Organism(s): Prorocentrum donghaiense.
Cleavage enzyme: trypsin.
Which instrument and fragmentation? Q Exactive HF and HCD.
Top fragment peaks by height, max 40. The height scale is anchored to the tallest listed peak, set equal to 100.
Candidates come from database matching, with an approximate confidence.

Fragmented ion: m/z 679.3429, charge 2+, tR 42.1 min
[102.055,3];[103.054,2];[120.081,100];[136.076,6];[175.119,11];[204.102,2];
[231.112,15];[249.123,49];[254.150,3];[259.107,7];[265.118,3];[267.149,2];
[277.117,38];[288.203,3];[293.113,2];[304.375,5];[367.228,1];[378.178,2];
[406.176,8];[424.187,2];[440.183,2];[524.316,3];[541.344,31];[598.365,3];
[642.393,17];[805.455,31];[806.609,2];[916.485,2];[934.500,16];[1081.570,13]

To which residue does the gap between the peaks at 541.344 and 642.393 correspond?
It works out to 101.049, which fits threonine (T) (residue mass 101.048).

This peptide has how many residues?
Residue count: 11.

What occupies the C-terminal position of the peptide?
R, arginine.

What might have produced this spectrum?
EFFEYTPGVLR 0.99

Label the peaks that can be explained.
102.055 a1
120.081 Imm-F
136.076 Imm-Y
175.119 y1
249.123 a2
254.150 internal PGV
259.107 b2-18
265.118 internal YT
277.117 b2
288.203 y2
293.113 internal EY
406.176 b3-18
424.187 b3
440.183 internal FEY
524.316 y5-17
541.344 y5
642.393 y6
805.455 y7
916.485 y8-18
934.500 y8
1081.570 y9

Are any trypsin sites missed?
No site was missed.

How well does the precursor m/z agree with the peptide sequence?
We calculate m/z 679.3430, so the error is -0.1 ppm.

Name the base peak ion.
The peak at m/z 120.081 comes from Imm-F, that is, the immonium ion of phenylalanine.